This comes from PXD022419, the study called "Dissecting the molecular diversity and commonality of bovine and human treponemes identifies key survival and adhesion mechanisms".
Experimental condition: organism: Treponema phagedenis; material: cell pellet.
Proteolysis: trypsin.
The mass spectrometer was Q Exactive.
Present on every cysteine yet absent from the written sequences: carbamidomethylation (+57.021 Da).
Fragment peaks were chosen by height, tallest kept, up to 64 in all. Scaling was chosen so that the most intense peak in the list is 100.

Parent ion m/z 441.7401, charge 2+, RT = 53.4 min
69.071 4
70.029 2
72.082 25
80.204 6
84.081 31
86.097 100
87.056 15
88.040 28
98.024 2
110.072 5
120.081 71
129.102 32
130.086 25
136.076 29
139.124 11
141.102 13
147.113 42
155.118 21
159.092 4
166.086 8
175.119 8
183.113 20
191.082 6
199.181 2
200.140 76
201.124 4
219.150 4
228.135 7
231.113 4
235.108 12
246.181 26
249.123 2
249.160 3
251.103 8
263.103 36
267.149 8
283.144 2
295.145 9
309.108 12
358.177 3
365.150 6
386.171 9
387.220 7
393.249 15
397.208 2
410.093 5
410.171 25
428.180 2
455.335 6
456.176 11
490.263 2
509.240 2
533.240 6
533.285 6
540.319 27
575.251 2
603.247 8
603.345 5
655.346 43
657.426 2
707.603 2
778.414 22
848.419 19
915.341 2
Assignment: NIDFFVK
Estimated probability: 0.50
Also possible: NLDFFVK (0.50)
I/L variants: identical fragment masses.
Observed mass: 881.466 Da
Ions assigned (top candidate):
147.113: y1
246.181: y2
393.249: y3
540.319: y4
655.346: y5
228.135: b2
129.102: y1-H2O
130.086: y1-NH3
87.056: a1
200.140: a2
235.108: DF-CO internal
263.103: DF internal
267.149: FF-CO internal
295.145: FF internal
410.171: DFF internal
509.240: DFFV internal
72.082: immonium V
84.081: immonium K-NH3
86.097: immonium L/I
88.040: immonium D
120.081: immonium F